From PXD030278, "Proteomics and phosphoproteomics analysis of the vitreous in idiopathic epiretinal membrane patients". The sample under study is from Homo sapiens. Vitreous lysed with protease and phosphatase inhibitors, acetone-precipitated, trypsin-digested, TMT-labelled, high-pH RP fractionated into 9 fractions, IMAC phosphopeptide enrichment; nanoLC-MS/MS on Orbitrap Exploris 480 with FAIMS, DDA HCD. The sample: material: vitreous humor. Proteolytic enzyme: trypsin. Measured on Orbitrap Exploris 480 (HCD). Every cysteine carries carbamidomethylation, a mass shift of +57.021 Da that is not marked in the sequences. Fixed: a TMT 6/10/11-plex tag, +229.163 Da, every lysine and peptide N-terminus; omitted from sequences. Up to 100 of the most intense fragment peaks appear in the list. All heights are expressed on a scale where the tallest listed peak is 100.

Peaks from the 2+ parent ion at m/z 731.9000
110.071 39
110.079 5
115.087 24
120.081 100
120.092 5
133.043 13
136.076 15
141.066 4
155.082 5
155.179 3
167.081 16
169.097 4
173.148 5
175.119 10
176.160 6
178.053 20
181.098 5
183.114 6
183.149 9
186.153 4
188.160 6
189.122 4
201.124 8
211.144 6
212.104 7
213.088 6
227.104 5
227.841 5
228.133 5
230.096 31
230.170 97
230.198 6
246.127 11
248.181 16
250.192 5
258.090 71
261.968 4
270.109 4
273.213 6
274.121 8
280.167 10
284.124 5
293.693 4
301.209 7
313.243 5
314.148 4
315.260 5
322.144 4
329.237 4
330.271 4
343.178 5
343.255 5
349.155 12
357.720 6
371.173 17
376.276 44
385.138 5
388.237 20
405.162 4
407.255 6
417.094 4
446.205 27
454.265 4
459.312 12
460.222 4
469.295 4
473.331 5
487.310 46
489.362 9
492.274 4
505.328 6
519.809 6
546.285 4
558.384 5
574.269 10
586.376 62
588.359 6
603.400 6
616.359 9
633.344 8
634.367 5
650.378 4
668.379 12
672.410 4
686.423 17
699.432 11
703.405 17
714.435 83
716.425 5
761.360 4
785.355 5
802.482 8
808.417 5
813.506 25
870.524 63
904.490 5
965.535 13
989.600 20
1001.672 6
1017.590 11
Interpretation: ASVVQVGFPCLG - 99%
Mods: only the fixed ones | Formula: C63[13C]4H108N15[15N]O18S | Intensity explained: 47% | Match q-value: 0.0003 | Protein: Wnt inhibitory factor 1 (WIF1, Q9Y5W5) | Neutral mass: 1461.785 Da | Order not shown by the fragments: L11-G12
Peaks accounted for: 120.081 is Imm-F; 133.043 is Imm-C(cam); 189.122 is y2; 230.170 is tag ion; 273.213 is a1; 301.209 is b1; 349.155 is y3; 371.173 is int. PCL; 388.237 is b2; 405.162 is int. FPC; 446.205 is y4; 459.312 is a3; 469.295 is b3-H2O; 487.310 is b3; 558.384 is a4; 586.376 is b4; 714.435 is b5; 813.506 is b6; 870.524 is b7; 989.600 is a8; 1017.590 is b8